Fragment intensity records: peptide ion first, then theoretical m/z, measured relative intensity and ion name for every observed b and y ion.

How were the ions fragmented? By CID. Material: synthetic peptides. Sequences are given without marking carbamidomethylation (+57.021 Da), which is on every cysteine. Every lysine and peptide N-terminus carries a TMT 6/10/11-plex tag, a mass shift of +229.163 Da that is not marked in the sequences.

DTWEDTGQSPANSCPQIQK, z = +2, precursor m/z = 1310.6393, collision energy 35
376.276 4 y1
446.245 5 b2
504.334 15 y2
617.418 11 y3
632.324 9 b3
745.477 3 y4
761.367 22 b4
842.530 74 y5
876.394 100 b5
977.441 17 b6
1002.560 21 y6
1034.463 12 b7
1089.592 30 y7
1162.521 50 b8
1203.635 22 y8
1249.553 49 b9
1274.672 5 y9
1346.606 2 b10
1371.725 77 y10
1417.643 12 b11
1458.757 40 y11
1531.686 15 b12
1586.816 4 y12
1618.718 8 b13
1643.837 15 y13
1744.885 46 y14
1778.749 18 b14
1859.912 10 y15
1988.954 4 y16

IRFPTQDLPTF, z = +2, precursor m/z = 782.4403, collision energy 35
267.134 4 y2
343.254 3 b1
364.187 20 y3
422.766 2 b5^2+
477.271 8 y4
486.795 3 b6^2+
499.355 5 b2
544.309 100 b7^2+
592.298 3 y5
600.851 29 b8^2+
646.424 4 b3
649.377 13 b9^2+
699.901 50 b10^2+
743.477 1 b4
844.524 2 b5
918.457 2 y8
972.583 4 b6
1065.525 2 y9
1087.610 44 b7
1200.694 55 b8
1221.626 4 y10

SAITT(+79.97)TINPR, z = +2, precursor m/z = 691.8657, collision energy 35
272.172 54 y2
317.202 8 b1
386.215 36 y3
388.239 15 b2
441.708 2 y7^2+
498.250 3 y8^2+
499.299 17 y4
501.323 29 b3
533.768 3 y9^2+
600.346 100 y5
602.371 18 b4
781.360 2 y6
783.385 3 b5
882.408 8 y7
884.433 3 b6
995.492 16 y8
997.517 18 b7
1066.529 6 y9
1111.560 71 b8
1208.613 6 b9